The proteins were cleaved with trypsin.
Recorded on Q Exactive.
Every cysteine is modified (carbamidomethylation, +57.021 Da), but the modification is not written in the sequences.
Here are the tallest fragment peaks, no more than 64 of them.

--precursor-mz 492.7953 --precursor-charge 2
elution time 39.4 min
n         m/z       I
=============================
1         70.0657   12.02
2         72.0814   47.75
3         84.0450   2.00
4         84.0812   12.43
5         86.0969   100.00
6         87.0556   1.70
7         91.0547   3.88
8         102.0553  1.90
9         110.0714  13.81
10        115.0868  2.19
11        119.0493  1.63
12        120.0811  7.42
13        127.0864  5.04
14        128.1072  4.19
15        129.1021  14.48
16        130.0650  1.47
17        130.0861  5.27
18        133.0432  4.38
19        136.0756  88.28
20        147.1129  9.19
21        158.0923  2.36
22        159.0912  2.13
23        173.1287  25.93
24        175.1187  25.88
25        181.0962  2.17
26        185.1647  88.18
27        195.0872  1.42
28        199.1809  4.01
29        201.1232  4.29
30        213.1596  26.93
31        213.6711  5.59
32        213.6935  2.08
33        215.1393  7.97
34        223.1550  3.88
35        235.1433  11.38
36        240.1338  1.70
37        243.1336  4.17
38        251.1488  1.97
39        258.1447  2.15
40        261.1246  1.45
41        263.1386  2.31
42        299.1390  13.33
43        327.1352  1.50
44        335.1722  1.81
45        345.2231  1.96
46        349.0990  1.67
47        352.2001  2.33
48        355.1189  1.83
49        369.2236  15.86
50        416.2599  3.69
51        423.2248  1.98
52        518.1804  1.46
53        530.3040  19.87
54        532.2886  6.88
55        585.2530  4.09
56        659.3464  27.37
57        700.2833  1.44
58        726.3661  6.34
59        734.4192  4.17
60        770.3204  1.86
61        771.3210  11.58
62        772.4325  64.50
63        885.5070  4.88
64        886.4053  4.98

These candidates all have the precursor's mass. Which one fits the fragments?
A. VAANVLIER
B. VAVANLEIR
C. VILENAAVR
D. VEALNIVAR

Candidate C: VILENAAVR.

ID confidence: very high
What each peak is: 86.0969 imm(L/I) | 185.1647 a2 | 772.4325 y7 | 72.0814 imm(V) | 659.3464 y6 | 213.1596 b2 | 175.1187 y1 | 530.3040 y5 | 215.1393 internal LE-CO | 885.5070 y8 | 243.1336 internal LE | 416.2599 y4 | 158.0923 y1-NH3 | 84.0450 imm(E-H2O) | 345.2231 y3 | 102.0553 imm(E) | 87.0556 imm(N)